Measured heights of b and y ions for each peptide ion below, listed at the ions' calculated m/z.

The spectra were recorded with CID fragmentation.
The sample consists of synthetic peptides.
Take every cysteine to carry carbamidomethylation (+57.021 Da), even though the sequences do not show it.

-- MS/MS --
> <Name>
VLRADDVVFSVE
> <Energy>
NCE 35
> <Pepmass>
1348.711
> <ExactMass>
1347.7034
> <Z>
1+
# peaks
440.298 : 2 [b4];
481.229 : 1 [y4];
555.325 : 41 [b5];
580.298 : 1 [y5];
670.352 : 100 [b6];
679.366 : 1 [y6];
769.420 : 9 [b7];
794.393 : 1 [y7];
868.489 : 10 [b8];
980.457 : 1 [y9];
1015.557 : 13 [b9];
1102.589 : 21 [b10];
1136.558 : 7 [y10];
1201.658 : 32 [b11];
1249.642 : 3 [y11]

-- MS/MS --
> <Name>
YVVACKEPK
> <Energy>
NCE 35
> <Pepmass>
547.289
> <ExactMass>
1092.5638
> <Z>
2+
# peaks
244.166 : 43 [y2];
251.155 : 1 [y4(2+)];
263.139 : 39 [b2];
331.171 : 4 [y5(2+)];
361.189 : 1 [b6(2+)];
362.207 : 10 [b3];
366.689 : 3 [y6(2+)];
373.208 : 5 [y3];
416.223 : 70 [y7(2+)];
425.710 : 1 [b7(2+)];
433.245 : 4 [b4];
465.758 : 12 [y8(2+)];
474.236 : 1 [b8(2+)];
501.303 : 7 [y4];
593.275 : 5 [b5];
661.334 : 24 [y5];
721.370 : 9 [b6];
732.371 : 59 [y6];
831.439 : 100 [y7];
850.413 : 73 [b7];
930.508 : 2 [y8];
947.466 : 1 [b8]

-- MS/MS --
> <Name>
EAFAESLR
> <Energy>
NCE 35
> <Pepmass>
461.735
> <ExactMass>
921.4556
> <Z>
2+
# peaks
175.119 : 10 [y1];
201.087 : 12 [b2];
252.642 : 1 [y4(2+)];
288.161 : 15 [y5(2+)];
288.203 : 15 [y2];
348.155 : 17 [b3];
361.695 : 36 [y6(2+)];
375.235 : 100 [y3];
397.214 : 1 [y7(2+)];
419.193 : 2 [b4];
504.278 : 70 [y4];
548.235 : 2 [b5];
575.315 : 37 [y5];
635.267 : 1 [b6];
722.383 : 16 [y6];
748.351 : 1 [b7];
793.420 : 1 [y7]

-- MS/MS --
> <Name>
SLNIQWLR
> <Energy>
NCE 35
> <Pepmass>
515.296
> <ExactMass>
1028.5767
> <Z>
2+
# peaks
175.119 : 11 [y1];
201.123 : 21 [b2];
288.203 : 17 [y2];
301.674 : 1 [y4(2+)];
315.166 : 21 [b3];
358.216 : 1 [y5(2+)];
415.238 : 35 [y6(2+)];
428.250 : 32 [b4];
471.780 : 3 [y7(2+)];
474.282 : 47 [y3];
556.309 : 13 [b5];
602.341 : 82 [y4];
715.425 : 32 [y5];
742.388 : 10 [b6];
829.468 : 100 [y6];
855.472 : 12 [b7];
942.552 : 1 [y7]

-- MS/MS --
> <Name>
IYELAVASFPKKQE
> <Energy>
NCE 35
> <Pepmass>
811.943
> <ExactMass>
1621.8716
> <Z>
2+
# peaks
276.119 : 4 [y2];
277.155 : 9 [b2];
404.214 : 17 [y3];
406.197 : 26 [b3];
432.235 : 5 [y7(2+)];
467.753 : 2 [y8(2+)];
517.287 : 2 [y9(2+)];
519.281 : 7 [b4];
532.309 : 7 [y4];
552.806 : 3 [y10(2+)];
590.318 : 17 [b5];
609.348 : 15 [y11(2+)];
629.362 : 85 [y5];
673.869 : 25 [y12(2+)];
674.387 : 25 [b12(2+)];
689.387 : 18 [b6];
738.417 : 23 [b13(2+)];
755.401 : 12 [y13(2+)];
760.424 : 14 [b7];
776.430 : 37 [y6];
847.456 : 5 [b8];
863.462 : 60 [y7];
934.499 : 100 [y8];
994.524 : 7 [b9];
1033.568 : 56 [y9];
1091.577 : 1 [b10];
1104.605 : 40 [y10];
1217.689 : 12 [y11];
1219.672 : 1 [b11];
1346.731 : 8 [y12];
1347.767 : 42 [b12];
1475.826 : 1 [b13];
1509.795 : 1 [y13]

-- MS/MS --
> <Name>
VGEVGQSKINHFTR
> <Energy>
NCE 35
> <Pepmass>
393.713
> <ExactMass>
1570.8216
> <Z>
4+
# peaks
157.097 : 3 [b2];
175.119 : 1 [y1];
187.436 : 1 [y4(3+)];
212.121 : 1 [y3(2+)];
225.450 : 1 [y5(3+)];
263.145 : 1 [y6(3+)];
276.167 : 1 [y2];
280.651 : 1 [y4(2+)];
286.140 : 2 [b3];
305.843 : 1 [y7(3+)];
334.854 : 1 [y8(3+)];
337.672 : 1 [y5(2+)];
377.540 : 1 [y9(3+)];
385.208 : 4 [b4];
394.214 : 1 [y6(2+)];
396.548 : 1 [y10(3+)];
423.235 : 3 [y3];
429.570 : 1 [y11(3+)];
432.895 : 1 [b12(3+)];
442.230 : 1 [b5];
449.753 : 1 [b9(2+)];
458.262 : 1 [y7(2+)];
472.585 : 15 [y12(3+)];
491.592 : 100 [y13(3+)];
501.778 : 3 [y8(2+)];
506.775 : 1 [b10(2+)];
560.294 : 1 [y4];
565.807 : 1 [y9(2+)];
570.288 : 1 [b6];
575.304 : 1 [b11(2+)];
594.318 : 7 [y10(2+)];
643.852 : 4 [y11(2+)];
648.838 : 1 [b12(2+)];
657.320 : 1 [b7];
674.337 : 1 [y5];
699.362 : 1 [b13(2+)];
785.415 : 1 [b8];
787.421 : 1 [y6];
915.516 : 1 [y7];
1002.548 : 1 [y8]

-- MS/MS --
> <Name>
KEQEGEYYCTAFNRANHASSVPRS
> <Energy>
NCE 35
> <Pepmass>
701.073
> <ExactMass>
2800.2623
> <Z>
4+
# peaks
258.127 : 4 [b4(2+)];
258.145 : 4 [b2];
262.151 : 1 [y2];
280.816 : 1 [y8(3+)];
286.637 : 1 [b5(2+)];
316.672 : 1 [y6(2+)];
318.830 : 1 [y9(3+)];
342.509 : 6 [y10(3+)];
351.159 : 2 [b6(2+)];
352.190 : 1 [y7(2+)];
359.204 : 8 [y3];
386.203 : 2 [b3];
420.720 : 6 [y8(2+)];
432.557 : 1 [y12(3+)];
432.690 : 1 [b7(2+)];
458.272 : 5 [y4];
481.580 : 3 [y13(3+)];
505.259 : 3 [y14(3+)];
513.260 : 3 [y10(2+)];
514.222 : 4 [b8(2+)];
515.246 : 5 [b4];
538.941 : 6 [y15(3+)];
545.304 : 23 [y5];
572.267 : 6 [b5];
591.310 : 5 [y11(2+)];
592.285 : 18 [y16(3+)];
594.237 : 6 [b9(2+)];
616.605 : 8 [b15(3+)];
632.336 : 100 [y6];
644.761 : 8 [b10(2+)];
646.639 : 12 [y17(3+)];
648.332 : 32 [y12(2+)];
654.620 : 3 [b16(3+)];
680.280 : 9 [b11(2+)];
700.994 : 1 [y18(3+)];
703.373 : 1 [y7];
721.866 : 51 [y13(2+)];
723.985 : 40 [b18(3+)];
744.008 : 2 [y19(3+)];
752.996 : 5 [b19(3+)];
753.814 : 21 [b12(2+)];
757.385 : 43 [y14(2+)];
763.015 : 26 [y20(3+)];
782.006 : 4 [b20(3+)];
806.029 : 10 [y21(3+)];
807.908 : 57 [y15(2+)];
840.432 : 2 [y8];
847.380 : 6 [b22(3+)];
864.373 : 21 [b7];
887.924 : 46 [y16(2+)];
888.886 : 17 [b14(2+)];
891.730 : 35 [y23(3+)];
899.414 : 2 [b23(3+)];
924.404 : 10 [b15(2+)];
954.475 : 4 [y9];
969.455 : 11 [y17(2+)];
981.426 : 67 [b16(2+)];
1025.512 : 1 [y10];
1027.437 : 17 [b8];
1049.955 : 9 [b17(2+)];
1050.987 : 7 [y18(2+)];
1085.474 : 1 [b18(2+)];
1115.508 : 1 [y19(2+)];
1144.019 : 3 [y20(2+)];
1172.506 : 1 [b20(2+)];
1181.613 : 1 [y11];
1187.467 : 2 [b9];
1208.540 : 6 [y21(2+)];
1270.567 : 1 [b22(2+)];
1272.570 : 2 [y22(2+)];
1288.515 : 1 [b10];
1359.552 : 1 [b11];
1506.621 : 1 [b12];
1513.762 : 1 [y14];
1961.845 : 1 [b16]

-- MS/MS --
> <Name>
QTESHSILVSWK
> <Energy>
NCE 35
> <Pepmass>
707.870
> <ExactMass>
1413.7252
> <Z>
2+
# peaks
230.114 : 7 [b2];
333.192 : 22 [y2];
359.156 : 4 [b3];
373.234 : 5 [y6(2+)];
392.185 : 6 [b7(2+)];
416.750 : 3 [y7(2+)];
420.224 : 100 [y3];
446.188 : 4 [b4];
448.727 : 6 [b8(2+)];
485.279 : 12 [y8(2+)];
498.261 : 4 [b9(2+)];
519.293 : 34 [y4];
528.795 : 22 [y9(2+)];
583.247 : 14 [b5];
593.317 : 22 [y10(2+)];
632.377 : 51 [y5];
670.279 : 19 [b6];
745.461 : 18 [y6];
783.363 : 26 [b7];
832.493 : 62 [y7];
896.447 : 20 [b8];
969.552 : 24 [y8];
995.516 : 47 [b9];
1056.584 : 32 [y9];
1082.548 : 28 [b10];
1185.626 : 19 [y10];
1268.627 : 12 [b11];
1286.674 : 9 [y11]

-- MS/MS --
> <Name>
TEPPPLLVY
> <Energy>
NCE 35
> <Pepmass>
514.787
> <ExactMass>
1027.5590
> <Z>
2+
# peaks
182.081 : 45 [y1];
231.098 : 12 [b2];
281.150 : 26 [y2];
328.150 : 1 [b3];
394.234 : 5 [y3];
425.203 : 8 [b4];
507.318 : 1 [y4];
522.256 : 1 [b5];
604.370 : 6 [y5];
635.340 : 8 [b6];
701.423 : 4 [y6];
748.424 : 89 [b7];
798.476 : 11 [y7];
847.492 : 100 [b8]

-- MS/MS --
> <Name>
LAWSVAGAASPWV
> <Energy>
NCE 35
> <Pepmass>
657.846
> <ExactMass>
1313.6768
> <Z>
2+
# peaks
185.128 : 1 [b2];
304.166 : 9 [y2];
371.208 : 15 [b3];
401.218 : 58 [y3];
458.240 : 6 [b4];
488.250 : 100 [y4];
557.308 : 18 [b5];
559.287 : 51 [y5];
628.345 : 27 [b6];
630.325 : 91 [y6];
685.367 : 13 [b7];
687.346 : 23 [y7];
756.404 : 22 [b8];
758.383 : 41 [y8];
827.441 : 92 [b9];
857.452 : 6 [y9];
914.473 : 34 [b10];
944.484 : 25 [y10];
1011.526 : 4 [b11];
1130.563 : 2 [y11];
1197.605 : 5 [b12];
1201.600 : 1 [y12]

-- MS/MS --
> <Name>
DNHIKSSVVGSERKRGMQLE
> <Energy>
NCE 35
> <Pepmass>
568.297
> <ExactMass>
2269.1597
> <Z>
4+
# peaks
184.072 : 1 [b3(2+)];
203.443 : 1 [b5(3+)];
230.077 : 2 [b2];
232.454 : 1 [b6(3+)];
261.145 : 2 [y2];
261.465 : 2 [b7(3+)];
287.825 : 1 [y7(3+)];
294.487 : 1 [b8(3+)];
304.661 : 1 [b5(2+)];
327.510 : 1 [b9(3+)];
346.517 : 1 [b10(3+)];
348.177 : 2 [b6(2+)];
367.136 : 9 [b3];
367.187 : 9 [y6(2+)];
375.528 : 1 [b11(3+)];
382.873 : 2 [y9(3+)];
389.203 : 1 [y3];
391.693 : 2 [b7(2+)];
418.542 : 8 [b12(3+)];
431.234 : 2 [y7(2+)];
441.227 : 9 [b8(2+)];
463.914 : 11 [y12(3+)];
480.220 : 12 [b4];
490.762 : 9 [b9(2+)];
496.937 : 8 [y13(3+)];
509.285 : 5 [y8(2+)];
513.274 : 4 [b14(3+)];
519.272 : 10 [b10(2+)];
520.244 : 10 [y4];
525.947 : 9 [y14(3+)];
554.958 : 31 [y15(3+)];
562.788 : 1 [b11(2+)];
573.806 : 2 [y9(2+)];
577.265 : 1 [y5];
597.656 : 4 [y16(3+)];
608.315 : 9 [b5];
617.322 : 6 [y10(2+)];
627.310 : 3 [b12(2+)];
645.833 : 86 [y11(2+)];
670.681 : 20 [b18(3+)];
681.037 : 15 [y18(3+)];
695.347 : 100 [b6];
695.367 : 100 [y12(2+)];
705.360 : 2 [b13(2+)];
708.376 : 51 [b19(3+)];
733.366 : 2 [y6];
744.901 : 20 [y13(2+)];
769.408 : 2 [b14(2+)];
782.379 : 3 [b7];
788.417 : 14 [y14(2+)];
831.933 : 18 [y15(2+)];
847.458 : 1 [b15(2+)];
861.461 : 2 [y7];
881.448 : 3 [b8];
895.981 : 4 [y16(2+)];
941.489 : 1 [b17(2+)];
952.523 : 1 [y17(2+)];
980.516 : 1 [b9];
1005.518 : 1 [b18(2+)];
1017.562 : 1 [y8];
1037.537 : 1 [b10];
1062.061 : 1 [b19(2+)];
1253.612 : 1 [b12];
1290.658 : 1 [y11]

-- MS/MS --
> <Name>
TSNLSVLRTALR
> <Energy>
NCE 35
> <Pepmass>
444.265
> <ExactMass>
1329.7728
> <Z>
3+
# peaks
175.119 : 1 [y1];
180.124 : 1 [y3(2+)];
189.087 : 12 [b2];
230.648 : 1 [y4(2+)];
288.203 : 1 [y2];
303.130 : 3 [b3];
308.698 : 2 [y5(2+)];
359.240 : 1 [y3];
365.240 : 5 [y6(2+)];
414.774 : 7 [y7(2+)];
416.214 : 6 [b4];
436.253 : 1 [b8(2+)];
458.290 : 44 [y8(2+)];
460.288 : 2 [y4];
486.777 : 1 [b9(2+)];
503.246 : 1 [b5];
514.832 : 20 [y9(2+)];
522.296 : 1 [b10(2+)];
571.854 : 100 [y10(2+)];
578.838 : 1 [b11(2+)];
602.314 : 1 [b6];
615.370 : 14 [y11(2+)];
616.389 : 13 [y5];
715.398 : 1 [b7];
729.473 : 1 [y6];
828.541 : 1 [y7];
871.500 : 1 [b8];
915.573 : 1 [y8];
1043.584 : 1 [b10]

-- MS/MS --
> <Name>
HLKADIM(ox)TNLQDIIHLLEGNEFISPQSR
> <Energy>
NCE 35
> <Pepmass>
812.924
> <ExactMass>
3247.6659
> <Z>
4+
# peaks
244.135 : 1 [y4(2+)];
251.150 : 1 [b2];
262.151 : 1 [y2];
275.814 : 1 [b7(3+)];
283.158 : 1 [b5(2+)];
287.651 : 1 [y5(2+)];
339.700 : 1 [b6(2+)];
344.193 : 1 [y6(2+)];
347.511 : 1 [b9(3+)];
379.245 : 1 [b3];
385.206 : 1 [b10(3+)];
390.210 : 1 [y3];
413.218 : 1 [b7(2+)];
417.727 : 2 [y7(2+)];
450.282 : 1 [b4];
482.248 : 1 [y8(2+)];
487.262 : 37 [y4];
503.929 : 1 [b13(3+)];
520.763 : 1 [b9(2+)];
541.624 : 1 [b14(3+)];
565.309 : 2 [b5];
567.781 : 1 [y10(2+)];
574.294 : 100 [y5];
577.305 : 5 [b10(2+)];
587.310 : 2 [b15(3+)];
656.678 : 1 [y17(3+)];
678.393 : 1 [b6];
687.378 : 51 [y6];
698.848 : 4 [b12(2+)];
705.714 : 17 [b18(3+)];
724.721 : 4 [b19(3+)];
737.059 : 1 [y19(3+)];
755.390 : 7 [b13(2+)];
775.073 : 1 [y20(3+)];
825.429 : 1 [b7];
834.447 : 33 [y7];
857.767 : 1 [y22(3+)];
880.462 : 1 [b15(2+)];
926.476 : 3 [b8];
926.999 : 3 [y16(2+)];
933.804 : 1 [y24(3+)];
937.004 : 5 [b16(2+)];
957.483 : 1 [y25(3+)];
963.489 : 6 [y8];
984.513 : 3 [y17(2+)];
1000.182 : 1 [y26(3+)];
1025.525 : 3 [b27(3+)];
1037.876 : 1 [y27(3+)];
1040.519 : 5 [b9];
1048.542 : 5 [y18(2+)];
1058.067 : 37 [b18(2+)];
1077.532 : 4 [y9];
1086.578 : 5 [b19(2+)];
1105.084 : 1 [y19(2+)];
1134.554 : 7 [y10];
1153.603 : 1 [b10];
1208.120 : 28 [b21(2+)];
1212.630 : 2 [y21(2+)];
1263.596 : 3 [y11];
1376.680 : 1 [y12];
1396.689 : 1 [b12];
1489.765 : 1 [y13];
1626.823 : 1 [y14];
1873.000 : 1 [b16]